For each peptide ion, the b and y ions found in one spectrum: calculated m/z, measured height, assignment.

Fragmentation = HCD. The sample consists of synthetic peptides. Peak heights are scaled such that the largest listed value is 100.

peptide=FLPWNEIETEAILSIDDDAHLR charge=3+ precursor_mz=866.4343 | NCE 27
175.119[6] = y1 | 261.160[25] = b2 | 425.262[3] = y3 |
477.736[6] = y8²⁺ | 521.252[12] = y9²⁺ | 577.794[22] = y10²⁺ |
611.326[12] = y5 | 634.336[3] = y11²⁺ | 669.854[6] = y12²⁺ |
726.353[12] = y6 | 841.380[53] = y7 | 849.421[19] = y15²⁺ |
905.963[25] = y16²⁺ | 954.464[34] = y8 | 970.484[3] = y17²⁺ |
1027.505[50] = y18²⁺ | 1041.496[87] = y9 | 1120.545[22] = y19²⁺ |
1154.580[53] = y10 | 1169.072[100] = y20²⁺ | 1267.664[12] = y11

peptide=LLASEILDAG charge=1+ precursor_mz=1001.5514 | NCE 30
147.076[2] = y2 | 227.175[43] = b2 | 262.103[4] = y3 |
298.213[28] = b3 | 375.187[4] = y4 | 385.245[14] = b4 |
488.271[4] = y5 | 514.287[100] = b5 | 627.371[38] = b6 |
740.455[5] = b7 | 855.482[7] = b8

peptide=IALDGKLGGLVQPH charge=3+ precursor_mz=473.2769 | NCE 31
156.077[52] = y1 | 185.128[46] = b2 | 253.130[100] = y2 |
298.213[2] = b3 | 381.188[8] = y3 | 413.239[2] = b4 |
474.785[5] = y9²⁺ | 480.257[6] = y4 | 503.296[23] = y10²⁺ |
560.809[24] = y11²⁺ | 593.341[2] = y5 | 598.356[9] = b6 |
617.351[27] = y12²⁺ | 650.362[6] = y6 | 652.870[25] = y13²⁺ |
707.383[27] = y7 | 820.468[20] = y8 | 825.483[3] = b9 |
1005.584[2] = y10 | 1120.611[2] = y11

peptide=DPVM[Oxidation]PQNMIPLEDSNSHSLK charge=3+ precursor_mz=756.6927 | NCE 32
147.113[9] = y1 | 213.087[9] = b2 | 260.197[4] = y2 |
312.155[21] = b3 | 347.229[5] = y3 | 459.191[25] = b4 |
484.288[6] = y4 | 565.278[3] = y10²⁺ | 571.320[5] = y5 |
613.804[29] = y11²⁺ | 684.302[5] = b6 | 685.363[3] = y6 |
772.395[16] = y7 | 798.345[47] = b7 | 887.422[16] = y8 |
905.444[3] = y16²⁺ | 929.386[28] = b8 | 961.425[3] = b17²⁺ |
978.961[2] = y17²⁺ | 1016.464[23] = y9 | 1042.470[9] = b9 |
1129.548[13] = y10 | 1226.601[100] = y11

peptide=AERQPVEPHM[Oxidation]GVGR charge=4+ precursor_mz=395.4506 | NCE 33
175.119[19] = y1 | 179.098[2] = b3²⁺ | 201.087[10] = b2 |
232.140[19] = y2 | 243.127[14] = b4²⁺ | 268.136[6] = y5²⁺ |
291.653[20] = b5²⁺ | 300.145[1] = y8³⁺ | 331.209[6] = y3 |
336.666[65] = y6²⁺ | 341.188[3] = b6²⁺ | 357.188[50] = b3 |
365.519[5] = y10³⁺ | 385.192[79] = y7²⁺ | 388.230[72] = y4 |
449.714[2] = y8²⁺ | 454.235[5] = b8²⁺ | 460.238[5] = y12³⁺ |
485.247[100] = b4 | 499.248[3] = y9²⁺ | 503.253[5] = y13³⁺ |
535.266[41] = y5 | 547.774[3] = y10²⁺ | 672.325[13] = y6 |
681.368[6] = b6 | 769.377[13] = y7 | 898.420[2] = y8

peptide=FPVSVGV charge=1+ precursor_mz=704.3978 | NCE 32
118.086[2] = y1 | 175.108[15] = y2 | 245.128[100] = b2 |
274.176[5] = y3 | 344.197[58] = b3 | 361.208[11] = y4 |
431.229[75] = b4 | 460.277[2] = y5 | 530.297[24] = b5 |
557.329[35] = y6 | 587.319[10] = b6

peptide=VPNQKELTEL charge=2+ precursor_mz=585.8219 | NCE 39
132.102[83] = y1 | 197.128[100] = b2 | 261.145[9] = y2 |
311.171[12] = b3 | 362.192[12] = y3 | 439.230[28] = b4 |
536.288[17] = y9²⁺ | 567.325[12] = b5 | 696.367[29] = b6 |
732.414[26] = y6 | 860.472[7] = y7 | 910.499[5] = b8 |
974.515[21] = y8 | 1039.542[5] = b9

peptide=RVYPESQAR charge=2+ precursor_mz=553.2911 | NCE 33
175.119[81] = y1 | 256.177[12] = b2 | 419.240[36] = b3 |
461.247[29] = y4 | 645.336[60] = b5 | 687.342[46] = y6 |
732.367[19] = b6 | 850.405[53] = y7 | 860.426[28] = b7 |
931.463[37] = b8 | 949.474[100] = y8

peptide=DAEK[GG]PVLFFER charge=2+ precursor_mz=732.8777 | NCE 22
175.119[2] = y1 | 187.071[3] = b2 | 304.162[2] = y2 |
316.114[6] = b3 | 451.230[7] = y3 | 558.252[48] = b4 |
575.324[23] = y8²⁺ | 598.298[10] = y4 | 639.846[18] = y9²⁺ |
655.305[1] = b5 | 675.364[8] = y10²⁺ | 711.382[7] = y5 |
754.373[4] = b6 | 810.451[3] = y6 | 867.457[6] = b7 |
907.504[100] = y7 | 1014.525[6] = b8 | 1149.641[5] = y8 |
1161.594[1] = b9 | 1290.636[1] = b10

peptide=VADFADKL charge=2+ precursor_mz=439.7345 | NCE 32
132.102[81] = y1 | 171.113[92] = b2 | 260.197[95] = y2 |
286.140[36] = b3 | 375.224[64] = y3 | 433.208[3] = b4 |
446.261[58] = y4 | 593.329[63] = y5 | 619.272[3] = b6 |
708.356[97] = y6 | 779.393[100] = y7

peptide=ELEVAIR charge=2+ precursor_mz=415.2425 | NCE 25
175.119[20] = y1 | 229.658[2] = y4²⁺ | 243.134[10] = b2 |
288.203[20] = y2 | 350.721[2] = y6²⁺ | 359.240[100] = y3 |
372.177[3] = b3 | 458.309[61] = y4 | 587.351[70] = y5 |
700.435[2] = y6

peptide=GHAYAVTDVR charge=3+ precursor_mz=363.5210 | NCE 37
175.119[29] = y1 | 195.088[39] = b2 | 266.125[48] = b3 |
274.187[100] = y2 | 389.214[12] = y3 | 429.188[10] = b4 |
490.262[10] = y4 | 500.225[9] = b5